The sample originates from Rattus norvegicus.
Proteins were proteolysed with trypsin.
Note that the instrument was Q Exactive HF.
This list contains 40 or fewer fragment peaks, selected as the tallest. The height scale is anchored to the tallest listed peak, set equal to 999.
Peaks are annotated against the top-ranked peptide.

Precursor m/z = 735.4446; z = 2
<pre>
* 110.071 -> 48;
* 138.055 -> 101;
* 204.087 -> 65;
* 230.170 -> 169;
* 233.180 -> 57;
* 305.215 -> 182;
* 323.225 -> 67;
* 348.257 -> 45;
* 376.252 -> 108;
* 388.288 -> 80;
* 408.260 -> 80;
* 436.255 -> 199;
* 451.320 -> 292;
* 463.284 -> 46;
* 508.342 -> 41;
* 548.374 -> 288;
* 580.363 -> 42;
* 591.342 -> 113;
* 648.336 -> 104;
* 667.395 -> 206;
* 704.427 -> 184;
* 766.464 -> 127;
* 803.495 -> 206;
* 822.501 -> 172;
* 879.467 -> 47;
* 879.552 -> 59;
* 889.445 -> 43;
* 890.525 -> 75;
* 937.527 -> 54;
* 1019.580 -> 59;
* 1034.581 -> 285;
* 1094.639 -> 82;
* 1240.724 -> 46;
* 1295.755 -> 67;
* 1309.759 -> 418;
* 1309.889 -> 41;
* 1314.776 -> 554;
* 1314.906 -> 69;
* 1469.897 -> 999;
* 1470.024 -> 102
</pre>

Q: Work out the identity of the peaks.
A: 451.320: y_1 +K(tmtpro); 580.363: y_2 +E; 667.395: y_3 +S; 766.464: y_4 +V; 879.552: y_5 +L; 1094.639: y_7 +SQ; 376.252: b_1 +(tmtpro)-A; 463.284: b_2 +S; 591.342: b_3 +Q; 704.427: b_4 +L; 803.495: b_5 +V; 890.525: b_6 +S; 348.257: a_1; 305.215: whole tag

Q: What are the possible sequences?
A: (tmtpro)-ASQLVSEK(tmtpro)
Estimated probability: 0.99

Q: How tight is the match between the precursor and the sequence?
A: Using the theoretical m/z of 735.4446, one obtains an error of 0.0 ppm.